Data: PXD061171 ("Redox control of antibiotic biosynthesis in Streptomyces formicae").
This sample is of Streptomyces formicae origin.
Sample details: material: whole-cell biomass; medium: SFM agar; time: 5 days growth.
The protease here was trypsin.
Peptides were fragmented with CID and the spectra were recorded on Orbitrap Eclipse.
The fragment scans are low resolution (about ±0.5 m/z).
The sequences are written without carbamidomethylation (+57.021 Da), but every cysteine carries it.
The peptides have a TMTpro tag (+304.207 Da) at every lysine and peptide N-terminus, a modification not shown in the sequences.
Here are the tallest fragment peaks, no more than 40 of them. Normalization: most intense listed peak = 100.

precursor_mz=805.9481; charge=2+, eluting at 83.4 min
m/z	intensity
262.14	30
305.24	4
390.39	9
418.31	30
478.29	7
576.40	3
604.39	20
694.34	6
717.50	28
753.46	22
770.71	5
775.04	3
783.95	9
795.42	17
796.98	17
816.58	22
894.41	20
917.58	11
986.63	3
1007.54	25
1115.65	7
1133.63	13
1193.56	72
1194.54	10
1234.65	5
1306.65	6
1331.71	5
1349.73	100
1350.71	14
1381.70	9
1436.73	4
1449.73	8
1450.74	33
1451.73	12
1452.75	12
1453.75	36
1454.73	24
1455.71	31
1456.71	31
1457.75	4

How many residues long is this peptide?
It has 11 residues.

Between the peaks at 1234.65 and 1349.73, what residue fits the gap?
The step is 115.08; aspartate (D) has residue mass 115.03 and matches it.

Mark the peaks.
y(2) (262.14), a(1) (390.39), b(1) (418.31), y(4) (478.29), a(2) (576.40), b(2) (604.39), y(6) (694.34), b(3) (717.50), y(7) (795.42), prec-H2O++ (796.98), b(4) (816.58), y(8) (894.41), b(5) (917.58), b(6)-H2O (986.63), y(9) (1007.54), b(7)-H2O (1115.65), b(7) (1133.63), y(10) (1193.56), y(10) isotope (1194.54), b(8) (1234.65), b(9)-H2O (1331.71), b(9) (1349.73), b(9) isotope (1350.71), b(10) (1436.73)

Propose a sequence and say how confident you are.
LWLVTSETDSR, probability 90%

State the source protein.
Glucose/Sorbosone dehydrogenase domain-containing protein (KY5_5667c, A0A291QGX3), residues 352 to 362.

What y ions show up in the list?
y2, y4, y6, y7, y8, y9 and y10.

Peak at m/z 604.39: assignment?
You are looking at b(2) at m/z 604.39, which corresponds to the first 2 residues (LW), charge 1+.